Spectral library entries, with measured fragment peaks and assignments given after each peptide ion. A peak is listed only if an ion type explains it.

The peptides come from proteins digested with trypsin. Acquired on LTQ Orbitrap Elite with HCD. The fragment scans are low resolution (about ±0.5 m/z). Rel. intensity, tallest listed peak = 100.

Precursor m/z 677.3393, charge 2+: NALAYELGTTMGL
132.13	46	y1
136.07	10	Imm-Y
158.08	40	a2
171.12	8	y2-H2O
186.03	46	b2
189.12	100	y2
271.14	13	a3
281.21	6	b3-H2O
282.18	13	b3-NH3
299.19	86	b3
320.18	27	y3
353.18	15	b4-NH3
370.20	45	b4
371.24	6	b4 13C
403.16	6	y4-H2O
421.19	16	y4
504.24	6	y5-H2O
516.33	12	b5-NH3
533.31	11	b5
561.32	7	y6-H2O
579.31	7	y6
634.33	8	a6
645.33	8	b6-NH3
662.41	23	b6
692.36	16	y7
758.44	10	b7-NH3
775.47	14	b7
815.34	9	b8-NH3
821.49	5	y8
832.54	10	b8
1016.46	8	b10-H2O
Posterior probability: 0.99